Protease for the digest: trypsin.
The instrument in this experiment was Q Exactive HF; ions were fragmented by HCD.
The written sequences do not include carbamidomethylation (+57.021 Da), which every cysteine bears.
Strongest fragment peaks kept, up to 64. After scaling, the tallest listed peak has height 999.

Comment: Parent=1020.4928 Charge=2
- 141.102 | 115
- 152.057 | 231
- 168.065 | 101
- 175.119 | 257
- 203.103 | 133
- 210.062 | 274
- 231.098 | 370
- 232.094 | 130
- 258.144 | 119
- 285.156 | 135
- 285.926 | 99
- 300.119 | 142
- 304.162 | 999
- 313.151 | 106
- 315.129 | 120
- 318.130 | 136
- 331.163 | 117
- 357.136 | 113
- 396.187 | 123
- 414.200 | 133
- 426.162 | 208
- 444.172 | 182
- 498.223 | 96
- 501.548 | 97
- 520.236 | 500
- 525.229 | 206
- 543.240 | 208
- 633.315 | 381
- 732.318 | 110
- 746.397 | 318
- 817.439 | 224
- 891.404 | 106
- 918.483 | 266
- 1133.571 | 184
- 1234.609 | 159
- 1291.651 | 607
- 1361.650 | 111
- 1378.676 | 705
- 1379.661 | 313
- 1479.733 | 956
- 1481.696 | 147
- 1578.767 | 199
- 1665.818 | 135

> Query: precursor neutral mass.
The m/z less the proton mass (1.00728), all multiplied by 2, is 2038.971 Da.

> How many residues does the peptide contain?
It contains 20 residues.

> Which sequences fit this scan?
TESGSVTSGTNTTALITDER
Certainty: 0.99

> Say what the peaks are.
175.119 (y1) | 203.103 (a2) | 231.098 (b2) | 232.094 (int(SGS)) | 300.119 (b3-H2O) | 304.162 (y2) | 318.130 (b3) | 331.163 (int(SGSV)) | 357.136 (b4-H2O) | 444.172 (b5-H2O) | 520.236 (y4) | 543.240 (b6-H2O) | 633.315 (y5) | 746.397 (y6) | 817.439 (y7) | 918.483 (y8) | 1133.571 (y10) | 1234.609 (y11) | 1291.651 (y12) | 1361.650 (y13-NH3) | 1378.676 (y13) | 1479.733 (y14) | 1578.767 (y15) | 1665.818 (y16)

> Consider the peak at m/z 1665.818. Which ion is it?
It is y16 at m/z 1665.818: the last 16 residues (SVTSGTNTTALITDER), charge 1+.

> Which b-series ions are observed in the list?
b2 and b3.